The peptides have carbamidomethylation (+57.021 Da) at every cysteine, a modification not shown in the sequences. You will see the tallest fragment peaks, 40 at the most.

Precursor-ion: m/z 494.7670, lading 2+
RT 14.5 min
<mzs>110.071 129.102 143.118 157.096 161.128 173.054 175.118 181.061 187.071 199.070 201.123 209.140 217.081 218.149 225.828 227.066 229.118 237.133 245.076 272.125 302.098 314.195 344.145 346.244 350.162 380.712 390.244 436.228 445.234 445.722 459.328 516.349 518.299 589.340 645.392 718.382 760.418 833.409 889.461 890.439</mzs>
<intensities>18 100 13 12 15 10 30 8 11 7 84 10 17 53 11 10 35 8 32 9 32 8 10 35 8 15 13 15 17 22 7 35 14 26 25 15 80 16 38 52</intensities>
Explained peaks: 516.349 -> y4; 645.392 -> y5; 760.418 -> y6; 380.712 -> y6++; 889.461 -> y7; 445.234 -> y7++; 229.118 -> b2; 344.145 -> b3; 129.102 -> y1-H2O; 314.195 -> y5-H2O++; 436.228 -> y7-H2O++; 201.123 -> a2
Proposed sequence: VEDEQIKK - very weak, 20%; EVDEQIKK - very weak, 10%
These differ by one swap of neighbours.

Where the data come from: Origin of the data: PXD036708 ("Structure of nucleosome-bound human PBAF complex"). Source organism: Homo sapiens. PBAF (expressed in Expi293F cells) mixed 1:1 with acetylated nucleosome plus ADP-BeF3, cross-linked with DSS, acetone precipitated, reduced, alkylated, trypsin digested, C18 desalted; EASY-nLC, Q Exactive DDA, pLink2 analysis. The sample: strain: Expi293F; material: purified recombinant PBAF complex bound to acetylated nucleosome; treatment: DSS cross-linking with ADP-BeF3. The digesting enzyme was trypsin. Acquired on Q Exactive with HCD.